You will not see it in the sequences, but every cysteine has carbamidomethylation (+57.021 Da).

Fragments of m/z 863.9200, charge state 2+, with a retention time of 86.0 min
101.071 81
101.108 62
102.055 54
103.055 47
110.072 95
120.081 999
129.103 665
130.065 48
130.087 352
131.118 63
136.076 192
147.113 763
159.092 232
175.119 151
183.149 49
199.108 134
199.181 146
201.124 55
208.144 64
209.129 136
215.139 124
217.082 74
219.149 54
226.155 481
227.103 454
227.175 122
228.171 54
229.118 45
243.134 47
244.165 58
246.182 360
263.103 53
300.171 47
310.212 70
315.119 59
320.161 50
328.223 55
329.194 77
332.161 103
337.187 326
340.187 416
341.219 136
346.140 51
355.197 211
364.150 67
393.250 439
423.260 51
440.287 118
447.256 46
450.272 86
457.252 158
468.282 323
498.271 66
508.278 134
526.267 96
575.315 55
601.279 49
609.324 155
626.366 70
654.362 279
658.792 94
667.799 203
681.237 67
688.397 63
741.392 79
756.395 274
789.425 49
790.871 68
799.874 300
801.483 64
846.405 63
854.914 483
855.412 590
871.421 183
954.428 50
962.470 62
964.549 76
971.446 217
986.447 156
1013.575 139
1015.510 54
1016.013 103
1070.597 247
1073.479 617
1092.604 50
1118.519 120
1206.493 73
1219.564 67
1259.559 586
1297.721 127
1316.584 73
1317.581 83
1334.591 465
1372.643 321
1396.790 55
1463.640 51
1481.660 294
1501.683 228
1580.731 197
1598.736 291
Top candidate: KPELWSDDFTDFVK
Match confidence: more likely than not
Could also be: KPELWSDN(deam)FTDFVK - less likely
Another sequence also explains some of the peaks.
Peak labels for the leading candidate: 101.108 is a1; 102.055 is imm(E); 120.081 is imm(F); 129.103 is y1-H2O; 130.087 is y1-NH3; 147.113 is y1; 159.092 is imm(W); 199.108 is internal PE-CO; 208.144 is b2-H2O; 209.129 is b2-NH3; 215.139 is internal EL-CO; 217.082 is internal TD; 226.155 is b2; 227.103 is internal PE; 228.171 is y2-H2O; 243.134 is internal EL; 246.182 is y2; 263.103 is internal DF; 300.171 is internal LW; 337.187 is b3-H2O; 340.187 is internal PEL; 346.140 is internal DFT-H2O; 355.197 is b3; 364.150 is internal DFT; 393.250 is y3; 440.287 is a4; 450.272 is b4-H2O; 468.282 is b4; 508.278 is y4; 526.267 is internal PELW; 601.279 is b10-H2O^2; 609.324 is y5; 626.366 is a5; 654.362 is b5; 658.792 is b11-H2O^2; 667.799 is b11^2; 741.392 is b6; 756.395 is y6; 790.871 is b13^2; 799.874 is y13^2; 854.914 is p-H2O^2; 855.412 is p-NH3^2; 871.421 is y7; 954.428 is b8-NH3; 971.446 is b8; 986.447 is y8; 1073.479 is y9; 1118.519 is b9; 1219.564 is b10; 1259.559 is y10; 1316.584 is b11-H2O; 1317.581 is b11-H2O M+1; 1334.591 is b11; 1372.643 is y11; 1463.640 is b12-H2O; 1481.660 is b12; 1501.683 is y12; 1580.731 is b13; 1598.736 is y13

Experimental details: The sample derives from Homo sapiens. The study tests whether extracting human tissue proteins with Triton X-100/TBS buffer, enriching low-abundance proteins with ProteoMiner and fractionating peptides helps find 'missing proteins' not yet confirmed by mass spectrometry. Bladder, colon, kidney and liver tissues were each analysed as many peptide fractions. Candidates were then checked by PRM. Sample details: material: bladder tissue; method: LC-MS/MS, Q Exactive HF. Digested with trypsin. Fragmentation technique: HCD.